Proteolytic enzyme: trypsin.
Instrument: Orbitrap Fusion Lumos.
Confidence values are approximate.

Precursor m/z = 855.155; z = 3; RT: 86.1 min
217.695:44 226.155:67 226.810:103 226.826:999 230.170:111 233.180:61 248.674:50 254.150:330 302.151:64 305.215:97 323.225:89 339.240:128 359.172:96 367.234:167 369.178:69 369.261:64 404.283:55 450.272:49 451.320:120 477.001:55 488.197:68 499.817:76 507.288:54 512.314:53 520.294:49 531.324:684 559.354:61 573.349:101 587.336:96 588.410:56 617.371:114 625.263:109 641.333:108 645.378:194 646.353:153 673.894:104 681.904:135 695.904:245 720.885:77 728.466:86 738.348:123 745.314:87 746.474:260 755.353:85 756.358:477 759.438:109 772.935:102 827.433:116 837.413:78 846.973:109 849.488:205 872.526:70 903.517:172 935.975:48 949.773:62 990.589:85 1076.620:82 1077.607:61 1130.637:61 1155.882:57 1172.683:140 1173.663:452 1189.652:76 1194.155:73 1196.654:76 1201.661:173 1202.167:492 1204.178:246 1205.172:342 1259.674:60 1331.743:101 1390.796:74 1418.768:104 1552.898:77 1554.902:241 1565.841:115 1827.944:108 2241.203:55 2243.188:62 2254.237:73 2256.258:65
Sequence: [TMTpro]-K[TMTpro]FNFSGTPGFLIN[Deamidated]GVSLR
Est. probability: 0.99
Modifications: a TMTpro tag on the N-terminus, a TMTpro tag on K1 and deamidation on N13; Formula: C107[13C]14H189N25[15N]4O31; Explained intensity: 29%; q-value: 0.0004; Organism: Bdellovibrio bacteriovorus; Order taken from the database: F2-N3, G14-R18
Fragment ions: int PGF 302.151, cleaved tag 305.215, b1++ 369.261, b3++ 499.817, y5 531.324, b4++ 573.349, y11++ 587.336, b6++ 645.378, y6 646.353, b7++ 695.904, y7 759.438, b9++ 772.935, precursor-NH3+++ 849.488, y8 872.526, y10 1076.620, y11 1173.663, y13 1331.743, b7 1390.796, y14 1418.768, y15 1565.841